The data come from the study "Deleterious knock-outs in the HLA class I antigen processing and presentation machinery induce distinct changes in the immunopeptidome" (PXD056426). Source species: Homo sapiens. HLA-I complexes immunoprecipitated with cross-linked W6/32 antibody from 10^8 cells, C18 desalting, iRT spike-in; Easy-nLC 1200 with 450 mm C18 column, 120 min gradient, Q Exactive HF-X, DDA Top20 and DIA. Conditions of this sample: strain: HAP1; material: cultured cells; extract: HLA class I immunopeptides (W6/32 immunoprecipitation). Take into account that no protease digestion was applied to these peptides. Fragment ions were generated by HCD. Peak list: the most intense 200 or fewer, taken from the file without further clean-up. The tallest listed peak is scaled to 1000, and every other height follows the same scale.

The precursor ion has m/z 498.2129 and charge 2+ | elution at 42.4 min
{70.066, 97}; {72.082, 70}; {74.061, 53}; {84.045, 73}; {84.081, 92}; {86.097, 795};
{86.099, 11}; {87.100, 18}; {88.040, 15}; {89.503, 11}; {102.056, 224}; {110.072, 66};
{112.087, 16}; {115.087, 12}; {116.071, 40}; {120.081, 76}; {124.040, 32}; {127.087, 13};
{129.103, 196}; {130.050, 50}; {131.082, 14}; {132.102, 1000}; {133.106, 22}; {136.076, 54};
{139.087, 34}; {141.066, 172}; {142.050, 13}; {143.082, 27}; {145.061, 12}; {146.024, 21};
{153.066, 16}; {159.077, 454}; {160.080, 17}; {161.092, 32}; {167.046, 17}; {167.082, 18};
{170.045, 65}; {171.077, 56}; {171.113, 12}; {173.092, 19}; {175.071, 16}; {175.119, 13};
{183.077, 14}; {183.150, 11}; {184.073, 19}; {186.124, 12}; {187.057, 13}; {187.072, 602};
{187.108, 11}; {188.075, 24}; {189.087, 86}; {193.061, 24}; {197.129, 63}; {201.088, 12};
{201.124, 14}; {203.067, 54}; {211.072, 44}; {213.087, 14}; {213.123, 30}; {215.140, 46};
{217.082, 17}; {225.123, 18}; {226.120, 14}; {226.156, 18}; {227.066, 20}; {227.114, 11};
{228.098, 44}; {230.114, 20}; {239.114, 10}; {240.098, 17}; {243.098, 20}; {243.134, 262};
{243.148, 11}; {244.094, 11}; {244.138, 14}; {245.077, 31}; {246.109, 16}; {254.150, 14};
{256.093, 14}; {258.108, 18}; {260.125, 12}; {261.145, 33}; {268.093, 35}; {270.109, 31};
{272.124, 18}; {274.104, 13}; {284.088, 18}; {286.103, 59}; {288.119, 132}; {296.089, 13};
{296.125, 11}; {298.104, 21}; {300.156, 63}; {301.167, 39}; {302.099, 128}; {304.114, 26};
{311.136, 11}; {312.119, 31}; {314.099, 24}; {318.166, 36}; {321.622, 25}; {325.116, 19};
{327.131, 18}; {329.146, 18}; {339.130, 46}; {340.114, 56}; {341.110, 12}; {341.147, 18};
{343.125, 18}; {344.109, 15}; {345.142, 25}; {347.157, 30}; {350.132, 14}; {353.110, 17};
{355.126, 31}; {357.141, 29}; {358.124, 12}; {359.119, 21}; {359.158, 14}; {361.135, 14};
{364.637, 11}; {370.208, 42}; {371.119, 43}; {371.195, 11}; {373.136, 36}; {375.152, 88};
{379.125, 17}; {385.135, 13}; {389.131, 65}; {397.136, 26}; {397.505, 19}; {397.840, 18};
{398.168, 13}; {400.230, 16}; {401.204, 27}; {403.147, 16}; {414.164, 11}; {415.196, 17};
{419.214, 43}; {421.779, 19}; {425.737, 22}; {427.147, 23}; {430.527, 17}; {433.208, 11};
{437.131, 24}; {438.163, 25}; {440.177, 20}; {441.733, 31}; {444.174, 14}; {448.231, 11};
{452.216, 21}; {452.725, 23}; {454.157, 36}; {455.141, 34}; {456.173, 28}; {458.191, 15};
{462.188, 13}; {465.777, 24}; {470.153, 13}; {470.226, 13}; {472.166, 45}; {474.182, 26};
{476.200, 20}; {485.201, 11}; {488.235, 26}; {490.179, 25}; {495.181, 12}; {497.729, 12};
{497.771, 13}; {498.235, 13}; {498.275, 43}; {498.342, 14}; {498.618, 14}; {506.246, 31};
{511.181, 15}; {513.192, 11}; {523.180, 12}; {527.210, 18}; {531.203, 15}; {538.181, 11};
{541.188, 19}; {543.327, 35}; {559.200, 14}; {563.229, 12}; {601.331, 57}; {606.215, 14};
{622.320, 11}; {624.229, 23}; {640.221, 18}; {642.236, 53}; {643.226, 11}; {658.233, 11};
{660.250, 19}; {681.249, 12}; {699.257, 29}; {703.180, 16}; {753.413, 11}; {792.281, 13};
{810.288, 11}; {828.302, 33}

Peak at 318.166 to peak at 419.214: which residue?
gap=101.048; residue=threonine (T); residue mass=101.048

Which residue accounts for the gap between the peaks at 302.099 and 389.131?
The interval measures 87.032 and matches serine (S), residue mass 87.032.

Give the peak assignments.
132.102 y(1)
86.097 immonium L/I
187.072 b(2)
159.077 a(2)
243.134 y(2)-H2O
102.056 immonium E
288.119 internal-TGE
302.099 b(3)
375.152 internal-STGE
189.087 internal-ST
84.045 immonium E-H2O
389.131 b(4)
300.156 y(3)-H2O
286.103 internal-DST-H2O
171.077 internal-ST-H2O
203.067 internal-DS
74.061 immonium T
472.166 b(5)-H2O
228.098 internal-STG-H2O
371.119 b(4)-H2O
419.214 y(4)
318.166 y(3)
261.145 y(2)
161.092 internal-ST-CO
506.246 y(5)
270.109 internal-TGE-H2O
245.077 internal-ED
347.157 internal-TSTG
401.204 y(4)-H2O
488.235 y(5)-H2O
304.114 internal-DST
490.179 b(5)
188.075 b(2)+i
133.106 y(1)+i
227.066 internal-ED-H2O
660.250 b(7)-H2O
284.088 b(3)-H2O
87.100 immonium L/I+i
160.080 a(2)+i
217.082 internal-ED-CO
246.109 internal-STG
175.071 internal-DS-CO
88.040 immonium D
361.135 a(4)
559.200 b(6)-H2O
244.138 y(2)-H2O+i
274.104 a(3)

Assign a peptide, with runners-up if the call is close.
1) GEDSTSTGEL, near certain, 99%

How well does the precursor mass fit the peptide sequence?
The expected m/z is 498.2118, making the error +2.2 ppm.

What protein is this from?
DNA replication licensing factor MCM4 (MCM4, P33991), residues 39 to 48.

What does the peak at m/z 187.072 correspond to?
Assignment for m/z 187.072: b(2), i.e. the first 2 residues (GE), charge 1+.

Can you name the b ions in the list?
b2, b3, b4 and b5.